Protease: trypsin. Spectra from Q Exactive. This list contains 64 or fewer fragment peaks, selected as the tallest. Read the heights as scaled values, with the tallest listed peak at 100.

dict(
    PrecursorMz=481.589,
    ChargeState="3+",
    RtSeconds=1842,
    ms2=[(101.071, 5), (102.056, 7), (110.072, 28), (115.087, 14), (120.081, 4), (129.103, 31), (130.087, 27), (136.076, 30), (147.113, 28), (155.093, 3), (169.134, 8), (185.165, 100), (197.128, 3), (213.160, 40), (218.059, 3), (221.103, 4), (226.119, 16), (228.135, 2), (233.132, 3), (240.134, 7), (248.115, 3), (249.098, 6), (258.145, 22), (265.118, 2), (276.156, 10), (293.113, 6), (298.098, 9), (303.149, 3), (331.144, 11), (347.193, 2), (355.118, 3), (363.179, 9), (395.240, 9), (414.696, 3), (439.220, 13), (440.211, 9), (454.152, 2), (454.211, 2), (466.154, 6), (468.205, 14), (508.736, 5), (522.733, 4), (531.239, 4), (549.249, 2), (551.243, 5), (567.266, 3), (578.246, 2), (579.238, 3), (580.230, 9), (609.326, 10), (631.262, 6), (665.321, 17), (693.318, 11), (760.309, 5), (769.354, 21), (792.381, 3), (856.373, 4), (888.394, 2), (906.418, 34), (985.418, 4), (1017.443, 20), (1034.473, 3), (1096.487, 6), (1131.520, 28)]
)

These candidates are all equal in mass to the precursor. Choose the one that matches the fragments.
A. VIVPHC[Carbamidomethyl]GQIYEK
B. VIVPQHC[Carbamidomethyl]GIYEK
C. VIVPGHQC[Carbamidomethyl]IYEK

B

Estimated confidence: 0.99
Peak annotations: 147.11: y1, 276.16: y2, 439.22: y3, 609.33: y5, 769.35: y6, 906.42: y7, 1034.47: y8, 1131.52: y9, 213.16: b2, 129.10: y1-H2O, 130.09: y1-NH3, 258.15: y2-H2O, 1017.44: y8-NH3, 508.74: y8-H2O^2+, 185.17: a2, 169.13: VP-CO internal, 197.13: VP internal, 218.06: C[Carbamidomethyl]G internal, 226.12: PQ internal, 265.12: YE-CO internal, 293.11: YE internal, 298.10: HC[Carbamidomethyl] internal, 331.14: C[Carbamidomethyl]GI internal, 355.12: HC[Carbamidomethyl]G internal, 363.18: PQH internal, 468.21: HC[Carbamidomethyl]GI internal, 580.23: PQHC[Carbamidomethyl]G internal, 693.32: PQHC[Carbamidomethyl]GI internal, 101.07: immonium Q, 102.06: immonium E, 110.07: immonium H, 136.08: immonium Y